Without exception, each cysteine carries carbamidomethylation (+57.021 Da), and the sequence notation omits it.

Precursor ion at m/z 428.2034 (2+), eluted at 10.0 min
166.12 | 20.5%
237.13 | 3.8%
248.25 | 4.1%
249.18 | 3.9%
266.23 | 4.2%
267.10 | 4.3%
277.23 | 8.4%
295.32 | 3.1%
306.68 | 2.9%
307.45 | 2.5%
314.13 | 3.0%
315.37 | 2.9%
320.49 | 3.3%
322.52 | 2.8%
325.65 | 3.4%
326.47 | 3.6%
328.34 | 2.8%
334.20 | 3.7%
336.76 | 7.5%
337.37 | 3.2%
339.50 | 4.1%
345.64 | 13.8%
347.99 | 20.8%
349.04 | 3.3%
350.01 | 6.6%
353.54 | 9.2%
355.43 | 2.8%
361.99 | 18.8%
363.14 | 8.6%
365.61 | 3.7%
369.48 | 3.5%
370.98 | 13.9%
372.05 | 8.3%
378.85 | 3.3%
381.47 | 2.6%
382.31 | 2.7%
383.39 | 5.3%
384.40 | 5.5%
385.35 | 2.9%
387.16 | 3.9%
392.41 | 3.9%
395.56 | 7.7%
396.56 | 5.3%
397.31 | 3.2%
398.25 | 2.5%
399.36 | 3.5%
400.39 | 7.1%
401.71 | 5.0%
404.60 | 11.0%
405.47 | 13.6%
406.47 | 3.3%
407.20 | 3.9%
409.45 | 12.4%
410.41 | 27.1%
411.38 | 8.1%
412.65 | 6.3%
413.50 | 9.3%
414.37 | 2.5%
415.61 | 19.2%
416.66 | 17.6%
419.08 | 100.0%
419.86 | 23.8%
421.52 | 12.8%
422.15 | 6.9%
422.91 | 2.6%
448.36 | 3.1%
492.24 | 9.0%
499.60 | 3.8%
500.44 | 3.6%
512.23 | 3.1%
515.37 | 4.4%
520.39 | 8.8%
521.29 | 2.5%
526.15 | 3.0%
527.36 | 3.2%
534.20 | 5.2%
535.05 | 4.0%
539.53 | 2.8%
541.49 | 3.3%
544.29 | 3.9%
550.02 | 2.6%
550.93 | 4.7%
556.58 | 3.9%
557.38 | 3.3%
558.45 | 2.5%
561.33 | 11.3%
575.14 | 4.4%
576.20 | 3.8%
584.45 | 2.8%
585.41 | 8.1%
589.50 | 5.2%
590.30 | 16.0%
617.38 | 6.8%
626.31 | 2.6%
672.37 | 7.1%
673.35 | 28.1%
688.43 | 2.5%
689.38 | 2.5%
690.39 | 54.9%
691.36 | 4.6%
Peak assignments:
166.12 y1
590.30 y5
266.23 b2
561.33 b5
690.39 b6
544.29 b5-NH3
672.37 b6-H2O
673.35 b6-NH3
419.08 parent-H2O^2
691.36 b6+i
Possible sequences: {"QHPPTEF": 0.99}
Modified residues: none; Formula: C39H54N10O12; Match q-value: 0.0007; Species: Homo sapiens; Neutral mass: 854.392 Da; Residues the ladder does not order: Q1-H2, P3-T5

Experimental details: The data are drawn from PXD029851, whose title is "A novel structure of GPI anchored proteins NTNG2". The analysed material came from Homo sapiens. Sample conditions: strain: Expi293F; material: purified protein from PI-PLC-released cell supernatant; genotype: transient expression of HA-NTNG2; extract: HA affinity purification, in-gel chymotrypsin digest. The enzyme used for digestion was chymotrypsin. Instrument of acquisition: LTQ Orbitrap Velos. Expect fragment mass errors of up to 0.5 m/z.